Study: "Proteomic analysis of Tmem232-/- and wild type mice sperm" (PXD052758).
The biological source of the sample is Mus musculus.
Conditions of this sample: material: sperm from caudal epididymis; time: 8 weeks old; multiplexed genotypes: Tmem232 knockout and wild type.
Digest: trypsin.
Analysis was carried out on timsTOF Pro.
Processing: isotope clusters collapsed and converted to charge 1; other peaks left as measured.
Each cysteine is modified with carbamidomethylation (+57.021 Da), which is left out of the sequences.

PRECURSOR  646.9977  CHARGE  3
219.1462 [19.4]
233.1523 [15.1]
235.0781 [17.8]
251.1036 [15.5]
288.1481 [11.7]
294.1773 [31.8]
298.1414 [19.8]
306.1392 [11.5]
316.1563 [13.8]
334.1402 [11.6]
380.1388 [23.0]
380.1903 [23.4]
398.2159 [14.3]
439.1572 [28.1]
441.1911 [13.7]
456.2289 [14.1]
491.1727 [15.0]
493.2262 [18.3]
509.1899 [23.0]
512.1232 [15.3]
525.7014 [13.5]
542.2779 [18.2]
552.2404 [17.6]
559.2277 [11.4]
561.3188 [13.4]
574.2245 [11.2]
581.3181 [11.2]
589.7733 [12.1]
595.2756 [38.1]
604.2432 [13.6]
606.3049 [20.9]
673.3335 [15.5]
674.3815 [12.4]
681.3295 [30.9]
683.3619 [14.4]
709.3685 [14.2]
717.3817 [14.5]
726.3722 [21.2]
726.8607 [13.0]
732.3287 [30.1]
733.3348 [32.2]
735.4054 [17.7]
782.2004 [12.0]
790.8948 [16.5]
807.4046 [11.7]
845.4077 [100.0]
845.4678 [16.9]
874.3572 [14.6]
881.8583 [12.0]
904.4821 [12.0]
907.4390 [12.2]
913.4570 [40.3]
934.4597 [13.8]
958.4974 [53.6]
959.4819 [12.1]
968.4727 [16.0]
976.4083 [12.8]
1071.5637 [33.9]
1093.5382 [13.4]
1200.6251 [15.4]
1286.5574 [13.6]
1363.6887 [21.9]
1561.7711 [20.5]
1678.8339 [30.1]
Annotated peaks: 294.1773 y2, 298.1414 y5++, 380.1903 internal LHE, 439.1572 internal HEGN[+0.9840], 493.2262 internal SYEL, 509.1899 internal ESYE, 595.2756 y5, 673.3335 y11-H2O++, 732.3287 y6, 845.4077 y7, 913.4570 y15++, 958.4974 y8, 1071.5637 y9, 1200.6251 y10, 1363.6887 y11, 1561.7711 y13-H2O, 1678.8339 y14
Peptide: IFVESYELILHEGN[+0.9840]FK, probability 95%
Modifications: deamidation on N14 | Theoretical neutral mass: 1937.9775 Da | Mass error: -3.2 ppm | Bond coverage: 10 of 15 | Source protein: Mucin-2 (Muc5b, E9Q5I3) | Species: Mus musculus | Precursor neutral mass: 1937.971 Da